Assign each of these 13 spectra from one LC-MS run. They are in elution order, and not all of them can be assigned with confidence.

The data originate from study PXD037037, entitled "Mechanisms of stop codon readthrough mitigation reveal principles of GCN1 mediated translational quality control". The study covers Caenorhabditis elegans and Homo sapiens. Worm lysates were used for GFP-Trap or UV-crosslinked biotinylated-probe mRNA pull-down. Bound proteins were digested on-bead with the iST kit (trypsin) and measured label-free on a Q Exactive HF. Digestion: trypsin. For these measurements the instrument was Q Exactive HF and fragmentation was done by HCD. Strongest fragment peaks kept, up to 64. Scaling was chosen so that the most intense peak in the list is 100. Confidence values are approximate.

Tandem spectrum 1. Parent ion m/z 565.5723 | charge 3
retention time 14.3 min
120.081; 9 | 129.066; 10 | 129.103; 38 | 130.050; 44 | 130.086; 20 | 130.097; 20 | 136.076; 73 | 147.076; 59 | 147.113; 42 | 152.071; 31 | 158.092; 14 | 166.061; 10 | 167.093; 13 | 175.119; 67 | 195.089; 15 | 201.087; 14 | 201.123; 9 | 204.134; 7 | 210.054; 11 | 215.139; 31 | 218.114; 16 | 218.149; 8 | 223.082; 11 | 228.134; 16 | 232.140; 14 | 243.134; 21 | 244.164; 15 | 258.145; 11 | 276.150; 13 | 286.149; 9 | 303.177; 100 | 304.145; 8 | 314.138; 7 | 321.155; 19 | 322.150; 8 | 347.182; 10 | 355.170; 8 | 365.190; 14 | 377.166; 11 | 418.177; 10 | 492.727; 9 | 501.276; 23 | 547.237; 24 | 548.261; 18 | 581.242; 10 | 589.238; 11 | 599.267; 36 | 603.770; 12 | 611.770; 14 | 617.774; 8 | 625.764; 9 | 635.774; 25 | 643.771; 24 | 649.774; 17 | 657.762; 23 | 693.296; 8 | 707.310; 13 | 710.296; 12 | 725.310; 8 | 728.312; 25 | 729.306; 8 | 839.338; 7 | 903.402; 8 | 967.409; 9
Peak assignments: y1 at 147.076, y2 at 218.114, y6 at 728.312, b2 at 304.145, b4 at 547.237, b5 at 710.296, b6 at 839.338, b9^2 at 581.242, b10^2 at 657.762, y1-H2O at 129.066, y1-NH3 at 130.050, y2-NH3 at 201.087, b3-CH4SO at 355.170, b7-CH4SO at 903.402, a2 at 276.150, Imm-Y at 136.076
Candidate sequences:
#1 M[Oxidation]RDQYEQHGH[Oxidation]YAQ - 40%
#2 M[Oxidation]RDQYEQH[Oxidation]GHYAQ - 30%

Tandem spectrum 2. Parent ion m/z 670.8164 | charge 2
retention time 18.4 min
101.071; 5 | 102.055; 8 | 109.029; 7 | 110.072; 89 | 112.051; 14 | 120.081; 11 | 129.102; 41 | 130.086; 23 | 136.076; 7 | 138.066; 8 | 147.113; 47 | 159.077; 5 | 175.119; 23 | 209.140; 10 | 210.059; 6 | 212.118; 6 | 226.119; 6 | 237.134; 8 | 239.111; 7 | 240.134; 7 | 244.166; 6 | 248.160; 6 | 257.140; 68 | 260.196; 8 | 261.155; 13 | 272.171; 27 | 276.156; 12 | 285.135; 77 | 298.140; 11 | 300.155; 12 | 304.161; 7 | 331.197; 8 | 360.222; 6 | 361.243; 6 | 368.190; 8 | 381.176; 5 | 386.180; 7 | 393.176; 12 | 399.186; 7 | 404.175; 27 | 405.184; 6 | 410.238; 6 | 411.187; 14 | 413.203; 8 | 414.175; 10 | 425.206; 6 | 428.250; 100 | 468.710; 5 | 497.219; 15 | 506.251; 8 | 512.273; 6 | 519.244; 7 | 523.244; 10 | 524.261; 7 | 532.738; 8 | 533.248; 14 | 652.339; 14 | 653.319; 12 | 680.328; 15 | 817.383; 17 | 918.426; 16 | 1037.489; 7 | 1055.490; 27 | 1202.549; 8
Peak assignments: y1 at 147.113, y2 at 276.156, y5 at 533.248, y6 at 680.328, y7 at 817.383, y8 at 918.426, y9 at 1055.490, y10 at 1202.549, b2 at 285.135, b4 at 523.244, b7^2 at 468.710, b8^2 at 497.219, b9^2 at 532.738, y1-H2O at 129.102, y1-NH3 at 130.086, y9-H2O at 1037.489, y9-H2O^2 at 519.244, a2 at 257.140, int FHT at 386.180, int HFE at 414.175, Imm-E at 102.055, Imm-H at 110.072, Imm-F at 120.081
Candidate sequences:
#1 HFHTHFEGAEK at M+1 - 99%
Cleavages seen: 10 of 10
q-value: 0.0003

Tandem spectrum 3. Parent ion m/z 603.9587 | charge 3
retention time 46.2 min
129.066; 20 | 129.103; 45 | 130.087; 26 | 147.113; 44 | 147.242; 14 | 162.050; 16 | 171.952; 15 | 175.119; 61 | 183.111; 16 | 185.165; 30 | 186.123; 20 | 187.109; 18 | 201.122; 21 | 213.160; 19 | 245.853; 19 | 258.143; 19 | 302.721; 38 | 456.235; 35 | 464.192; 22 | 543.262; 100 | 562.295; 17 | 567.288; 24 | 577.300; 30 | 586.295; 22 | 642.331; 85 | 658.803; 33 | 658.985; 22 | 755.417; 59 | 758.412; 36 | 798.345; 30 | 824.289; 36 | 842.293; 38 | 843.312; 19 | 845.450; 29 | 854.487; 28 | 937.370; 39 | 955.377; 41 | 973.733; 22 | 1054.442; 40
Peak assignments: y1 at 175.119, y4 at 456.235, y5 at 543.262, y6 at 642.331, y7 at 755.417, y8 at 854.487, b8 at 842.293, b9 at 955.377, b10 at 1054.442, b8-H2O at 824.289, b9-H2O at 937.370, int SI-H2O at 183.111, int IV-CO at 185.165, int VS at 187.109, int SI at 201.122, int IV at 213.160
Candidate sequences:
#1 GNSHEDDSIVIVSSGHR at M+1 - 90%
Cleavages seen: 7 of 16
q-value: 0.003

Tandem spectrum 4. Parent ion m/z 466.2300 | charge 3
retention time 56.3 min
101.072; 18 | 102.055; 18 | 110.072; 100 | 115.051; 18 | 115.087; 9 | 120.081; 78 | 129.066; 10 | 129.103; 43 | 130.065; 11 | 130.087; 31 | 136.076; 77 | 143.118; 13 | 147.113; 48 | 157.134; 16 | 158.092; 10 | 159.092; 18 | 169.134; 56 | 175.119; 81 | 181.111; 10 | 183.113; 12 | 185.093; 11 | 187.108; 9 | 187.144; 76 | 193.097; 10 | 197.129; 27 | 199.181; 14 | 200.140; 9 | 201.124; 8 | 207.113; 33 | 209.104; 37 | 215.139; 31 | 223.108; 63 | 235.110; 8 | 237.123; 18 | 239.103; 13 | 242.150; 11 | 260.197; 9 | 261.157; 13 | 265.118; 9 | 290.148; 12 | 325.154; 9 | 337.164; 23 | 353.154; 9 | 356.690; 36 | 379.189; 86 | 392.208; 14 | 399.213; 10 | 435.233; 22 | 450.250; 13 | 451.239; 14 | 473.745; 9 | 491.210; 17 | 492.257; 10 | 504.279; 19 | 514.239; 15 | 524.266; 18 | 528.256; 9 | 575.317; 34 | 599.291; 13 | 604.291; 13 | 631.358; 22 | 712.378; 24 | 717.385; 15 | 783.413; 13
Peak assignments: y1 at 175.119, y2 at 290.148, y4 at 504.279, y5 at 575.317, y6 at 712.378, y6^2 at 356.690, y7 at 783.413, y7^2 at 392.208, y8^2 at 473.745, y9^2 at 524.266, b2 at 115.051, y1-NH3 at 158.092, Imm-H at 110.072, Imm-F at 120.081, Imm-Y at 136.076
Candidate sequences:
#1 GGSFTYAHATIDR at M+1 - 99%
Cleavages seen: 9 of 12
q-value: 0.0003

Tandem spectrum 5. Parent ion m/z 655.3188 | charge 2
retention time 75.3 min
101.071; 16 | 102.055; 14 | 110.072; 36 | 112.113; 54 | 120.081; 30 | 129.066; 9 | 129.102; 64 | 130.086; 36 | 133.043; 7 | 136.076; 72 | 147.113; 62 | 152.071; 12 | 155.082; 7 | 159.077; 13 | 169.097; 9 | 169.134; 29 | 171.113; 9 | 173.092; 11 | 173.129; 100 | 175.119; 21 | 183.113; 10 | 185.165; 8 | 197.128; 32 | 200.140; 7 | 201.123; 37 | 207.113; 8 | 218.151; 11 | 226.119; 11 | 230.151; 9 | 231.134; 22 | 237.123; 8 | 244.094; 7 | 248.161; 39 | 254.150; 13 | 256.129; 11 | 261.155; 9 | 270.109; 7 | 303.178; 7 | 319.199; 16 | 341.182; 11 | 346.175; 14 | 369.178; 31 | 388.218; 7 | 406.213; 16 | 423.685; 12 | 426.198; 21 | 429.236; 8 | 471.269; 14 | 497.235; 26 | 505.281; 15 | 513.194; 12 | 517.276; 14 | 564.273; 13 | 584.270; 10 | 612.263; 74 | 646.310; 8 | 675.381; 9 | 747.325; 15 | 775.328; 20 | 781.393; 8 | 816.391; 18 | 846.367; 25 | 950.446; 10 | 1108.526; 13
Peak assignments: y1 at 147.113, y2 at 218.151, y4 at 406.213, y5 at 505.281, y7 at 675.381, y9 at 950.446, b2 at 201.123, y1-H2O at 129.102, y1-NH3 at 130.086, y2-H2O at 200.140, b2-H2O at 183.113, b4-H2O at 341.182, a2 at 173.129, a3 at 230.151, precursor-NH3^2 at 646.310, Imm-C(cam) at 133.043
Candidate sequences:
#1 SIGTC[Carbamidomethyl]DAVVGMAK at M+1 - 99%
Cleavages seen: 7 of 12
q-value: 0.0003

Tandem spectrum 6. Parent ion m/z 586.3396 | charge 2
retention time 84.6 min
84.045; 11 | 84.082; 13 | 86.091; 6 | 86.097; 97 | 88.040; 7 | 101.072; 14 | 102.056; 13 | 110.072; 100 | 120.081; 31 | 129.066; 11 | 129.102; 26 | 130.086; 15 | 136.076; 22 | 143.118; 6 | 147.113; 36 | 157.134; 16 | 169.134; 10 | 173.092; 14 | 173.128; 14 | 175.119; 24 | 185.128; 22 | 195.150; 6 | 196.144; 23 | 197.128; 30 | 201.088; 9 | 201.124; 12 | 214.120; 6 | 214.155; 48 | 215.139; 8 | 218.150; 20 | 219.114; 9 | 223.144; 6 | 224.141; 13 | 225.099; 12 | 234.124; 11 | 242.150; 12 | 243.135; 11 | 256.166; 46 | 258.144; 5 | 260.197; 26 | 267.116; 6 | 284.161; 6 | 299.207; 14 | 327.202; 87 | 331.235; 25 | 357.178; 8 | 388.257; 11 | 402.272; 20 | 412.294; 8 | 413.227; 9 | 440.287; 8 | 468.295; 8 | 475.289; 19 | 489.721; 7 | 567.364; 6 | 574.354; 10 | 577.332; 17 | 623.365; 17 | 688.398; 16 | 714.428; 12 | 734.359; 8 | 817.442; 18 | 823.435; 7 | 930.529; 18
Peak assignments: y1 at 147.113, y2 at 218.150, y3 at 331.235, y4 at 388.257, y5 at 475.289, y6 at 574.354, y7 at 688.398, y8 at 817.442, y9 at 930.529, b2 at 242.150, y1-H2O at 129.102, y1-NH3 at 130.086, y2-NH3 at 201.124, b2-H2O at 224.141, b8-H2O at 823.435, a1 at 101.072, a2 at 214.155, precursor-H2O^2 at 577.332, int SGI at 258.144, int LEN at 357.178, Imm-E-H2O at 84.045, Imm-K-NH3 at 84.082, Imm-L/I at 86.097, Imm-E at 102.056
Candidate sequences:
#1 QILENVSGIAK - 99%
Cleavages seen: 9 of 10
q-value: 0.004

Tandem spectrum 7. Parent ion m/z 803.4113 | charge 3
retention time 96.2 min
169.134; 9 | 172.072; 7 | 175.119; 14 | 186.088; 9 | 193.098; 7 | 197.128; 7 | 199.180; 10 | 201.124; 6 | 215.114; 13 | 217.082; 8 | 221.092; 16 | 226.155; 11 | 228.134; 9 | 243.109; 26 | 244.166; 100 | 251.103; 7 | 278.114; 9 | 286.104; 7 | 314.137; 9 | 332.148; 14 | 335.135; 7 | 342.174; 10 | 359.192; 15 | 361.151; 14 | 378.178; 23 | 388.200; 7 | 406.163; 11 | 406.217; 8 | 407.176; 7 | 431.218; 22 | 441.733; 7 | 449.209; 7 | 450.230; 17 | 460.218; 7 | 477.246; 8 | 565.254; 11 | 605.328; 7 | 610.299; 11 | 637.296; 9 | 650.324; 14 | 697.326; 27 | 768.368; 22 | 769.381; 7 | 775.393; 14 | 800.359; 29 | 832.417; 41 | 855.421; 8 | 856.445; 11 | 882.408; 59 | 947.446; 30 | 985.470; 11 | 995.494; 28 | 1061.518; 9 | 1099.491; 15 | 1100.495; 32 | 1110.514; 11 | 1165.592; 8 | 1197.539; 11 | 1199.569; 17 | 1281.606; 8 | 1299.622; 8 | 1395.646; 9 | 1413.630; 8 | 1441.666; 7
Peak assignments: y1 at 175.119, y5 at 610.299, y6 at 697.326, y7 at 768.368, y8 at 882.408, y9 at 995.494, y11 at 1165.592, b3 at 332.148, b4 at 431.218, b13 at 1299.622, b13^2 at 650.324, b3-H2O at 314.137, b8-H2O^2 at 406.217, b9-H2O^2 at 441.733, int GNY at 335.135
Candidate sequences:
#1 GHHVPVTTALNDGLINASTGNYR at M+1 - 90%
Cleavages seen: 10 of 22
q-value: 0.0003

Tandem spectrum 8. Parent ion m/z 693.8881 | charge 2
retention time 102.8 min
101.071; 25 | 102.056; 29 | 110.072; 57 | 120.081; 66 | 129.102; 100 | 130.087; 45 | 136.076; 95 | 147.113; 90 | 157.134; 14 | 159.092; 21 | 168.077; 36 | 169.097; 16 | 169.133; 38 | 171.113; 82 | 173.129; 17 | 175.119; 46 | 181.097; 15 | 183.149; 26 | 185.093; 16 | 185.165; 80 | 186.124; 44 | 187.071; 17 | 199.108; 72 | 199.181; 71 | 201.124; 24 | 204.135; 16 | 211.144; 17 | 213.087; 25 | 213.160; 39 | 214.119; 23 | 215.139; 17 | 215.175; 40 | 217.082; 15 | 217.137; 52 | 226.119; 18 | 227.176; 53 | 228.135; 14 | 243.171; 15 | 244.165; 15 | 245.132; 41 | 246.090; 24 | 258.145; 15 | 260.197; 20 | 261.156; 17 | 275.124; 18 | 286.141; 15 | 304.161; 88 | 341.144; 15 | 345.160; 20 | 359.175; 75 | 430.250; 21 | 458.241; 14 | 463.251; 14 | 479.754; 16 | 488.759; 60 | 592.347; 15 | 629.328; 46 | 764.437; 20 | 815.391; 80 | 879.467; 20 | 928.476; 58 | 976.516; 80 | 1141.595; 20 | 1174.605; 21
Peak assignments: y1 at 147.113, y5 at 592.347, y7 at 764.437, y8 at 879.467, y9 at 976.516, y9^2 at 488.759, y11 at 1174.605, b2 at 213.160, y1-H2O at 129.102, y1-NH3 at 130.087, y2-NH3 at 258.145, y9-H2O^2 at 479.754, a2 at 185.165, Imm-Q at 101.071, Imm-F at 120.081
Candidate sequences:
#1 VLPTPDTAAFVQK - 99%
Cleavages seen: 6 of 12
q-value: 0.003

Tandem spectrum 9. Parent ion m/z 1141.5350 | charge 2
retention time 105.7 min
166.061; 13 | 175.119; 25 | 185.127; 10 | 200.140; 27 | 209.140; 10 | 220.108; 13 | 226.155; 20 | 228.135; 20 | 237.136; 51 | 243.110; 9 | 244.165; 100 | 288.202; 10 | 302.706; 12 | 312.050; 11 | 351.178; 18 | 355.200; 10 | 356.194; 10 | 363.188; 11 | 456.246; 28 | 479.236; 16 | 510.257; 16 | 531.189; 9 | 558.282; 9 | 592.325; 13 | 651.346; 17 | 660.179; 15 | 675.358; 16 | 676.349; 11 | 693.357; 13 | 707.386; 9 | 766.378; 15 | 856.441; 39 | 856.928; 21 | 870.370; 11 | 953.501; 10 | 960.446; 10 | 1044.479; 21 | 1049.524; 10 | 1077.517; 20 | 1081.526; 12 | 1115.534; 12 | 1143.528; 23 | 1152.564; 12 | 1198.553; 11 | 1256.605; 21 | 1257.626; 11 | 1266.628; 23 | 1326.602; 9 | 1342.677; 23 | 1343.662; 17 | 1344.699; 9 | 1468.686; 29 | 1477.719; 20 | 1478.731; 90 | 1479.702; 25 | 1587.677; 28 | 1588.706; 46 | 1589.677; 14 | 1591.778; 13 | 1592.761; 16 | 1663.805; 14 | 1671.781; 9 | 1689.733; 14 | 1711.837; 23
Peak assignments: y1 at 175.119, y2 at 288.202, y6 at 707.386, y10 at 1081.526, y11 at 1152.564, y14 at 1477.719, y15 at 1591.778, b2 at 228.135, a2 at 200.140, y14 isotope at 1478.731
Candidate sequences:
#1 NLC[Carbamidomethyl]TEANPDLAESSAAGYQLR at M+2 - 55%
#2 NLC[Carbamidomethyl]TEAN[Deamidated]PDLAESSAAGYQLR at M+1 - 30%

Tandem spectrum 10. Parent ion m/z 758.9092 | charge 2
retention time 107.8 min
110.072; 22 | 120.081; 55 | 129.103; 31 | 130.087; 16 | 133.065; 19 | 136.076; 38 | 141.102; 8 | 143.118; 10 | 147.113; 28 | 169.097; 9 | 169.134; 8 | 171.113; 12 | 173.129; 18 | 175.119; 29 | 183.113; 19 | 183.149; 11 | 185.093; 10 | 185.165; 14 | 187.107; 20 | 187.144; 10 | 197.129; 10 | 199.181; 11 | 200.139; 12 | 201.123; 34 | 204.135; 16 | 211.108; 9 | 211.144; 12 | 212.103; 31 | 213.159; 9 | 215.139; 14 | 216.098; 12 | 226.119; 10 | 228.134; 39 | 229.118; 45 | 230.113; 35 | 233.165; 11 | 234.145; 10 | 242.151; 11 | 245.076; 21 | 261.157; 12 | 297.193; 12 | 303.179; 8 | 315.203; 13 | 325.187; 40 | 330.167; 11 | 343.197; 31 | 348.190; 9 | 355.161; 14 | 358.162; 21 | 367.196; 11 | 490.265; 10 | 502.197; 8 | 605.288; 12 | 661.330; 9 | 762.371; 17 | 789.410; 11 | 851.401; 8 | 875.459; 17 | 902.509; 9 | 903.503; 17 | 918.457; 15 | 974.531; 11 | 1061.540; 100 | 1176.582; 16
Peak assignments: y1 at 175.119, y2 at 303.179, y6 at 661.330, y7 at 762.371, y8 at 875.459, y9 at 974.531, y10 at 1061.540, y11 at 1176.582, b2 at 228.134, b2-NH3 at 211.108, a2 at 200.139, int SAA-H2O at 212.103, int SAA at 230.113
Candidate sequences:
#1 LNLN[Deamidated]SVLTSAAEQR - 85%
Cleavages seen: 9 of 13

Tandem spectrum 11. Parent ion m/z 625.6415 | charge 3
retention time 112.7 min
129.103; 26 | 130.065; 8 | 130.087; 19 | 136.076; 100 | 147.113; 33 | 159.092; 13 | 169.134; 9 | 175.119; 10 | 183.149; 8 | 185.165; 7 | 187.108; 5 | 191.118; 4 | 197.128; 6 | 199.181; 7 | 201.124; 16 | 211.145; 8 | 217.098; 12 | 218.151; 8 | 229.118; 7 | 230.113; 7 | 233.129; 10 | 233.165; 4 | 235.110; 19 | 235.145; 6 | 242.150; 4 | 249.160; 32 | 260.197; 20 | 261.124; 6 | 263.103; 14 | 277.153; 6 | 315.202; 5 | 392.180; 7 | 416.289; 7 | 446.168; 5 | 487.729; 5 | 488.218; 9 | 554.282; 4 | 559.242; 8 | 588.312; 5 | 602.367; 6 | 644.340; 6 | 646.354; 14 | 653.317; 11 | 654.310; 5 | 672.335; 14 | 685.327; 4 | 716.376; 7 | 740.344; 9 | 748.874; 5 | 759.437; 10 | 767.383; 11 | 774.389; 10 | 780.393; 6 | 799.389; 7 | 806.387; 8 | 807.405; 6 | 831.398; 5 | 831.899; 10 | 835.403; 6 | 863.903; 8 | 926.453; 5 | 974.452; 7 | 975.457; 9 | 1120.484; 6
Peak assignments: y1 at 147.113, y2 at 218.151, y9^2 at 554.282, y11^2 at 685.327, y13^2 at 799.389, b2 at 277.153, b3 at 392.180, y1-H2O at 129.103, y1-NH3 at 130.087, y2-NH3 at 201.124, y13-CH4SO^2 at 767.383, a2 at 249.160, Imm-Y at 136.076
Candidate sequences:
#1 YLDLFDTNREEIM[Oxidation]AK at M+1 - 80%

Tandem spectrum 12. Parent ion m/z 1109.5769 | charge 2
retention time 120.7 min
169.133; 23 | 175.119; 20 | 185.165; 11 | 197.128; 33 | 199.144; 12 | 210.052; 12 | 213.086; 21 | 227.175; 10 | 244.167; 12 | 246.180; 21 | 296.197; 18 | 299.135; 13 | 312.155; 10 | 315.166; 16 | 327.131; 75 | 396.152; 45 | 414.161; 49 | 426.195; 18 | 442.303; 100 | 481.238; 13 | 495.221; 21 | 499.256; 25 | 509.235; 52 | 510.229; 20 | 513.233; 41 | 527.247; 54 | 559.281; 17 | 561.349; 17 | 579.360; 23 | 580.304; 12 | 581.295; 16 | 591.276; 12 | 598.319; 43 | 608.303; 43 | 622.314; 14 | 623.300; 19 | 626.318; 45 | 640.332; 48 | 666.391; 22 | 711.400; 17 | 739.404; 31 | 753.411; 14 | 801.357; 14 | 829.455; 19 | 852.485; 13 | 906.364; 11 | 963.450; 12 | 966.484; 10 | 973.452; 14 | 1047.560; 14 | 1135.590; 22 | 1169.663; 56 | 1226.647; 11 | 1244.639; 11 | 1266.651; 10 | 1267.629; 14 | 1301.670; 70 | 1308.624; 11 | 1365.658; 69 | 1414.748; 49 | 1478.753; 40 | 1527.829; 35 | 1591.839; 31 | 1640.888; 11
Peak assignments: y2 at 246.180, y4 at 442.303, y5 at 579.360, y6 at 666.391, y7 at 829.455, y9 at 1047.560, y11 at 1308.624, y12 at 1365.658, y13 at 1478.753, y14 at 1591.839, b2 at 197.128, b3 at 312.155, b4 at 426.195, b5 at 513.233, b6 at 626.318, b7 at 739.404, b8 at 852.485, y11-CH4SO at 1244.639, y12-CH4SO at 1301.670, y13-CH4SO at 1414.748, y14-CH4SO at 1527.829, b5-H2O at 495.221, b6-H2O at 608.303, a2 at 169.133, a6 at 598.319, a7 at 711.400, int PVV at 296.197, int NSI at 315.166, int PDN at 327.131, int PDNS at 414.161, int PDNSI at 527.247, int PDNSII at 640.332
Candidate sequences:
#1 VPDNSIIIGNM[Oxidation]FAYSHPVVK at M+1 - 99%
Cleavages seen: 14 of 19
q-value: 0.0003

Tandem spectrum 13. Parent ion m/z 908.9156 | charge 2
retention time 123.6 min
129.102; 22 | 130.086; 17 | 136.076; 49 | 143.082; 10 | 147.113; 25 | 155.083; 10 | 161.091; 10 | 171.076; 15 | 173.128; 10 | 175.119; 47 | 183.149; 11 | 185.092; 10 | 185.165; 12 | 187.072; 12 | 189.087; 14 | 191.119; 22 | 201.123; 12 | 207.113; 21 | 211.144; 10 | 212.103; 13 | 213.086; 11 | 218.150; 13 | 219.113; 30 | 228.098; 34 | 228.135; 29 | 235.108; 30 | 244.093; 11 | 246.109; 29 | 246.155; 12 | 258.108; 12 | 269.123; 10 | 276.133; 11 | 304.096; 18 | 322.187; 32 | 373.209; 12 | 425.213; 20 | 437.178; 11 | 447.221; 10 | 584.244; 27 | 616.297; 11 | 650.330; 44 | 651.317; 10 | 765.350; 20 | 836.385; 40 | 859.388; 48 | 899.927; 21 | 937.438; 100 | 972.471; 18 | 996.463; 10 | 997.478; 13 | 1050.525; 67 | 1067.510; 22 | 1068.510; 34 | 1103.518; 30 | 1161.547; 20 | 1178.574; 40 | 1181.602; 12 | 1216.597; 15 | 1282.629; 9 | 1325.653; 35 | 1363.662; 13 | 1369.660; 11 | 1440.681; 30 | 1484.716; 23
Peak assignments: y1 at 175.119, y2 at 322.187, y5 at 650.330, y6 at 765.350, y7 at 836.385, y8 at 937.438, y9 at 1050.525, y10 at 1178.574, y11 at 1325.653, y12 at 1440.681, b2 at 189.087, b3 at 246.109, y10-NH3 at 1161.547, b2-H2O at 171.076, b3-H2O at 228.098, a2 at 161.091, int AD at 187.072, int DQ at 244.093, int FQ at 276.133, int GMD at 304.096
Candidate sequences:
#1 STGMDFQLTADQAEFR - 99%
Cleavages seen: 12 of 15
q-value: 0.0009